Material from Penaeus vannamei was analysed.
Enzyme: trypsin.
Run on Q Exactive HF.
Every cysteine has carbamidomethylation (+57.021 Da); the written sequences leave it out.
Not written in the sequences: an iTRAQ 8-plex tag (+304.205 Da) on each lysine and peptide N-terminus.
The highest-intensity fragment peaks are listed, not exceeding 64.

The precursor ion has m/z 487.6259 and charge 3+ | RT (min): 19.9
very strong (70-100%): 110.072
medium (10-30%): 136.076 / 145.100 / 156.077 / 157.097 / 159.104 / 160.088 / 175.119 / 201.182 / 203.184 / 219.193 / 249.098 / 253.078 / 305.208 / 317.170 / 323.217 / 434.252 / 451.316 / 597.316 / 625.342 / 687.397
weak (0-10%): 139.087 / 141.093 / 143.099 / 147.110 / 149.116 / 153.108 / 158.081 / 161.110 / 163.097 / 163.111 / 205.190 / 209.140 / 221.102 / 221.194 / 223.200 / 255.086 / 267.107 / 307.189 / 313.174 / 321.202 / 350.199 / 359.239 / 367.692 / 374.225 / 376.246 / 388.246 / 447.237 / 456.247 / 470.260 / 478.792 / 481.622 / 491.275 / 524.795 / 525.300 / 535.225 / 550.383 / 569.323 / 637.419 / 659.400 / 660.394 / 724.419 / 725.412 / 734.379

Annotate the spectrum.
imm H at 110.07 | b1 at 434.25 | b6-H2O++ at 447.24 | y1 at 451.32 | b6++ at 456.25 | precursor-H2O+++ at 481.62 | b2 at 491.28 | y2 at 550.38 | y3 at 637.42 | a4 at 659.40 | b4 at 687.40

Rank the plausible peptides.
EGPVHSVK
Assignment confidence: very strong, 99%

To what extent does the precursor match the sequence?
The theoretical value, m/z 487.6276, yields a relative error of -3.4 ppm.

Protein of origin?
Uricase (C7M84_018753, A0A3R7QCL2), residues 25 to 32.

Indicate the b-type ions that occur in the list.
b1, b2, b4 and b6.

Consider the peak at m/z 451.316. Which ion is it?
At m/z 451.316 the ion is y1, which denotes the last residue (K), charge 1+.